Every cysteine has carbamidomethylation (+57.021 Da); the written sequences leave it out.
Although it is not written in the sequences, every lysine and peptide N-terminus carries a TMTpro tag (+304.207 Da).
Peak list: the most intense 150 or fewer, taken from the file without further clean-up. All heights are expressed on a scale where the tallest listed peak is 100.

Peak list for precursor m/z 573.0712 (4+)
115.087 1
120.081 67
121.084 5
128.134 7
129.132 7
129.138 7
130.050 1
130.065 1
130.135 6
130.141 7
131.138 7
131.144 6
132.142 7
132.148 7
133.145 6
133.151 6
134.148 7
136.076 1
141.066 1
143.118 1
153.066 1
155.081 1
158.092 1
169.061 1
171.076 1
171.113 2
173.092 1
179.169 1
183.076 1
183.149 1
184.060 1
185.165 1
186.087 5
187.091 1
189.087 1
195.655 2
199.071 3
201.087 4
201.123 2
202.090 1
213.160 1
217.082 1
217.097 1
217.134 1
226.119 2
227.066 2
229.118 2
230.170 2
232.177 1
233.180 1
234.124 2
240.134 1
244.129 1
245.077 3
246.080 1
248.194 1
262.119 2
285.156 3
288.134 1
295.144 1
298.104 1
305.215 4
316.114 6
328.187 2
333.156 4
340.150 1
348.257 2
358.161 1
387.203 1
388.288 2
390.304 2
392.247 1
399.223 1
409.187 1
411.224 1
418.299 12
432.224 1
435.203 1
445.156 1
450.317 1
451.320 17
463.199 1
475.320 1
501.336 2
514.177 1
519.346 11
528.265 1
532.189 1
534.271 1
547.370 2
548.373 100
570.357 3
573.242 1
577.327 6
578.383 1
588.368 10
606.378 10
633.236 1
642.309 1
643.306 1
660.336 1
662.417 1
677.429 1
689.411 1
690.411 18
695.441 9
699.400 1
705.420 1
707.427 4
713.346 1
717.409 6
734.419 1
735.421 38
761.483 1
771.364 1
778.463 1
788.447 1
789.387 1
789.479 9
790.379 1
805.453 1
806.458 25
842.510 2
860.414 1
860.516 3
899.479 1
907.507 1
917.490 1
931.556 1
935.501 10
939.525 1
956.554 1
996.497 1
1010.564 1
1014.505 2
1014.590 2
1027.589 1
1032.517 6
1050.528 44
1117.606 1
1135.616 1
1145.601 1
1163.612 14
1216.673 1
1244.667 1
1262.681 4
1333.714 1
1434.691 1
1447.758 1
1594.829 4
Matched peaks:
451.320,y1 +K
548.373,y2 +P
695.441,y3 +F
842.510,y4 +F
956.554,y5 +N
1027.589,y6 +A
418.299,b1 +I
519.346,b2 +T
606.378,b3 +S
735.421,b4 +E
806.458,b5 +A
935.501,b6 +E
1050.528,b7 +D
1163.612,b8 +L
1262.681,b9 +V
1333.714,b10 +A
1447.758,b11 +N
1594.829,b12 +F
677.429,y3-H2O
939.525,y5-NH3
1010.564,y6-NH3
501.336,b2-H2O
588.368,b3-H2O
717.409,b4-H2O
788.447,b5-H2O
917.490,b6-H2O
1032.517,b7-H2O
1145.601,b8-H2O
1244.667,b9-H2O
390.304,a1
578.383,a3
707.427,a4
778.463,a5
907.507,a6
1135.616,a8
143.118,internal VA-CO
158.092,internal AN-CO
171.076,internal TS-H2O
171.113,internal VA
173.092,internal EA-CO
183.076,internal EA-H2O
185.165,internal LV-CO
186.087,internal AN
189.087,internal TS
199.071,internal SE-H2O
201.087,internal EA
201.123,internal DL-CO
213.160,internal LV
217.082,internal SE
227.066,internal ED-H2O
229.118,internal DL
234.124,internal NF-CO
245.077,internal ED
262.119,internal NF
285.156,internal VAN
295.144,internal FF
298.104,internal AED-H2O
316.114,internal AED
328.187,internal DLV
333.156,internal ANF
340.150,internal EDL-H2O
358.161,internal EDL
399.223,internal DLVA
409.187,internal NFF
432.224,internal VANF
445.156,internal EAED
120.081,immonium F
305.215,tag ion
128.134,reporter ion
129.132,reporter ion
129.138,reporter ion
130.135,reporter ion
130.141,reporter ion
131.138,reporter ion
131.144,reporter ion
132.142,reporter ion
132.148,reporter ion
133.145,reporter ion
133.151,reporter ion
134.148,reporter ion
121.084,immonium F 13C
187.091,internal AN 13C
202.090,internal EA 13C
246.080,internal ED 13C
Shortlist:
1. ITSEAEDLVANFFPK | 99%
Mods: only the fixed ones
Chemical formula: C93[13C]14H167N19[15N]4O31
Calculated monoisotopic mass: 2288.2549 Da
Precursor error: +0.3 ppm
Backbone bonds with an ion: 14 of 14

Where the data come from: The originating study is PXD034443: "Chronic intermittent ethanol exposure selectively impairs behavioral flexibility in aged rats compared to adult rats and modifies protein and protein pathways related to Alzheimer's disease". Material from Rattus norvegicus was analysed. Conditions of this sample: material: hippocampus; time: aged (70 weeks old at start); tmt mix: ethanol gavage and water gavage rats; fraction: 8. The protease here was trypsin. Measurements were performed with Q Exactive HF as the instrument.